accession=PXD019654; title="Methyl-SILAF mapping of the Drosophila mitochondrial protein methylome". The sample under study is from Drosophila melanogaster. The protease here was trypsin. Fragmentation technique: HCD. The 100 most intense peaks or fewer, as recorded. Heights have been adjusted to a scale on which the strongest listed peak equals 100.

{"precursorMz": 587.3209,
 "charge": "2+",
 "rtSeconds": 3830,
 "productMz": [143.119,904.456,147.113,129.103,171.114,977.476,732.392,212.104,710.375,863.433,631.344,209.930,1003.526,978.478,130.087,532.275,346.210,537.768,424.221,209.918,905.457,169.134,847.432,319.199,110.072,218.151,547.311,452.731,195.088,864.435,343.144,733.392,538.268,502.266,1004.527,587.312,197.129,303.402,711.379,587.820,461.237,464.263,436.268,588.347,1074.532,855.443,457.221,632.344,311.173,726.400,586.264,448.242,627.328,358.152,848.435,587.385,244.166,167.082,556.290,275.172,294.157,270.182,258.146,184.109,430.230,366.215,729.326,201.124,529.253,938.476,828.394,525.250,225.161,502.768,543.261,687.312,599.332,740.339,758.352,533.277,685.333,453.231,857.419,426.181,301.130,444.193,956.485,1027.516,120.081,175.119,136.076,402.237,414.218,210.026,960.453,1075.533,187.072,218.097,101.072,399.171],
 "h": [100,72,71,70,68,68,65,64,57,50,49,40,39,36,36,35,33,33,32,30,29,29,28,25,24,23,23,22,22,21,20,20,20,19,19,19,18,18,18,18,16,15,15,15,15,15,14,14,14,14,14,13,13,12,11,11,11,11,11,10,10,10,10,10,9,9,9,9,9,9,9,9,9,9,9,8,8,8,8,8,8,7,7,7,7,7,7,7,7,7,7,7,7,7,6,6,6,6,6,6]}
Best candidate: GIVGHYVETAK (confident)
Chemical formula: C53H84N14O16
Calculated mass: 1172.6190 Da
Precursor mass error: +7.0 ppm
Intensity explained: 49%
Backbone bonds with an ion: 9 of 10
Taxon: Drosophila melanogaster
Measured neutral mass: 1172.627 Da
Residues whose order the peaks leave open: G1-I2
Annotated peaks:
110.072,immonium H
129.103,y1-H2O
130.087,y1-NH3
136.076,immonium Y
143.119,a2
147.113,y1
171.114,b2
195.088,int GH
201.124,y2-NH3
218.151,y2
270.182,b3
294.157,int VGH
301.130,int HY
319.199,y3
358.152,int GHY
424.221,y7 2+
430.230,y4-H2O
436.268,a5
448.242,y4
452.731,y8 2+
453.231,y8 2+ isotope
457.221,int VGHY
464.263,b5
502.266,y9 2+
502.768,y9 2+ isotope
547.311,y5
599.332,a6
627.328,b6
710.375,y6
711.379,y6 isotope
726.400,b7
847.432,y7
848.435,y7 isotope
855.443,b8
904.456,y8
905.457,y8 isotope
938.476,b9-H2O
956.485,b9
1003.526,y9
1004.527,y9 isotope
1027.516,b10